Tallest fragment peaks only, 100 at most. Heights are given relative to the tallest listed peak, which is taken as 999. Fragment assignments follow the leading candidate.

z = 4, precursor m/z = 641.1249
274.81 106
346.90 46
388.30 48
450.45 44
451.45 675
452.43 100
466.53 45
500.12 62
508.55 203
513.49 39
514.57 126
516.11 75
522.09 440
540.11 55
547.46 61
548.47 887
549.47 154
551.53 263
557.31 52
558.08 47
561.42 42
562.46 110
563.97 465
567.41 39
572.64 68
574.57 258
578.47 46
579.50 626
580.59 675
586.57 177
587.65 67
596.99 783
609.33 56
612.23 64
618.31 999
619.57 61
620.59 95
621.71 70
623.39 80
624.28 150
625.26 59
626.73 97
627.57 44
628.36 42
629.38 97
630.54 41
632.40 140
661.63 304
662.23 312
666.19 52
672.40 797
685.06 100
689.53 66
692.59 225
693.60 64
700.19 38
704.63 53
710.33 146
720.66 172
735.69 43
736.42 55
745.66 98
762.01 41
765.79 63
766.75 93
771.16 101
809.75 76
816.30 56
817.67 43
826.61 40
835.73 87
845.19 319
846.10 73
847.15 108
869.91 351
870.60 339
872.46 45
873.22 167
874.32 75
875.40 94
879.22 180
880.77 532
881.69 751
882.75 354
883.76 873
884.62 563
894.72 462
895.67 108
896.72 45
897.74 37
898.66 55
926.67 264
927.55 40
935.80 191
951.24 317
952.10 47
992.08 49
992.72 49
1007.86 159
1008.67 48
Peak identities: 451.45 [y1]; 579.50 [y2]; 692.59 [y3]; 662.23 [y9++]; 563.97 [b9++]; 620.59 [b10++]; 685.06 [b11++]; 720.66 [b12++]; 771.16 [b13++]; 835.73 [b14++]; 879.22 [b15++]; 935.80 [b16++]; 926.67 [b16-H2O++]; 548.47 [a3]; 452.43 [y1 13C]; 693.60 [y3 13C]
Top hit: [TMTpro]-SALHTIAGALEATESLLQK[TMTpro] (0.99)
Modifications: a TMTpro tag on the N-terminus and a TMTpro tag on K19 | Elemental formula: C101[13C]14H195N25[15N]4O35 | Theoretical neutral mass: 2560.4721 Da | Matched intensity: 24% | Backbone bonds with an ion: 10 of 18 | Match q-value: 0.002 | Source protein: FIGNL1-interacting regulator of recombination and mitosis (FIRRM, Q9NSG2) | Observed mass: 2560.470 Da | Residues the ladder does not order: S1-A9

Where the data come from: This one is from Homo sapiens. Sample conditions: strain: HEK293T; material: cultured cells; extract: AHA-labelled newly synthesized proteins, streptavidin enrichment. Digestion protease: trypsin. The mass spectrometer used was Orbitrap Fusion Lumos, with CID as the fragmentation method. MS2 resolution: low (0.5 m/z tolerance).